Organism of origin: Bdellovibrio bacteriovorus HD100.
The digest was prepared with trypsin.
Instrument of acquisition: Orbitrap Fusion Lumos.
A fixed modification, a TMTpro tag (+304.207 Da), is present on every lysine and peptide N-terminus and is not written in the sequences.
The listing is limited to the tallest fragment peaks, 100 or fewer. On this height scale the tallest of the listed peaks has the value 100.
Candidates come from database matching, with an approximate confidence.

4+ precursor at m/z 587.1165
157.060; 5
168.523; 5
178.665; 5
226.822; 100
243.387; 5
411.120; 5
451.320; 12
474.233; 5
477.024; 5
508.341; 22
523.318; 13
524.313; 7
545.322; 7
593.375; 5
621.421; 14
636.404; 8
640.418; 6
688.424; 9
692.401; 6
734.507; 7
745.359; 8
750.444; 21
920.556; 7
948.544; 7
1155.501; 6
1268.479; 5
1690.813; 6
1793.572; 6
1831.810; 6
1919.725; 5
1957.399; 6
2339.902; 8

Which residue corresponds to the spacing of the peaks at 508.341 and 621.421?
The residue matching the gap of 113.080 is leucine or isoleucine (L/I), residue mass 113.084.

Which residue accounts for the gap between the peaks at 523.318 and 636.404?
A difference of 113.086 is observed; it matches leucine or isoleucine (L/I), residue mass 113.084.

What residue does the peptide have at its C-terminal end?
It is lysine (K).

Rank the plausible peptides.
AFINVAPALPELAILGK (prob. 99%)

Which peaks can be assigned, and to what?
y1 451.320
y2 508.341
b2 523.318
y3 621.421
b3 636.404
y4 734.507
b4 750.444
b6 920.556